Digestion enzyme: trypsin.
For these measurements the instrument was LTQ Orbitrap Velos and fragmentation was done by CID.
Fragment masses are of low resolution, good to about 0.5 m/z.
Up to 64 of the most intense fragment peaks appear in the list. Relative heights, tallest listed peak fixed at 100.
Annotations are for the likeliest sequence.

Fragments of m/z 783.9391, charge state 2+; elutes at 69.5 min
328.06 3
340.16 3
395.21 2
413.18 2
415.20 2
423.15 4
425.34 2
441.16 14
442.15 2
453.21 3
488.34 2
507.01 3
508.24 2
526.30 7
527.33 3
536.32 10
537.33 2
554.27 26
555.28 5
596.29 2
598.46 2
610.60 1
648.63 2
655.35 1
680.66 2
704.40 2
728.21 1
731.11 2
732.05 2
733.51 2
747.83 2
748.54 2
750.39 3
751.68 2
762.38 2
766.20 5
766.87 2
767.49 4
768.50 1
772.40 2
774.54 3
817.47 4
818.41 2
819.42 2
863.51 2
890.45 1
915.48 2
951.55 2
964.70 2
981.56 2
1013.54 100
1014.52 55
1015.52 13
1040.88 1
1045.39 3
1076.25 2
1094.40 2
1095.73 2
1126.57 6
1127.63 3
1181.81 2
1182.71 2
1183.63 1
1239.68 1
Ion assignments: 817.47 (y7); 1013.54 (y9 +PV); 1126.57 (y10 +I); 328.06 (b3 +TPE); 441.16 (b4 +L); 554.27 (b5 +I); 750.39 (b7 +PV); 863.51 (b8 +L); 423.15 (b4-H2O); 536.32 (b5-H2O); 526.30 (a5); 442.15 (b4 M+1); 537.33 (b5-H2O M+1); 555.28 (b5 M+1); 818.41 (y7 M+1); 1014.52 (y9 M+1); 1127.63 (y10 M+1)
Proposed sequence: TPELIPVLTDEAIR
Estimated probability: 0.99
Modified residues: none | Molecular formula: C70H119N17O23 | Bonds covered: 5 of 13 | Measured neutral mass: 1565.864 Da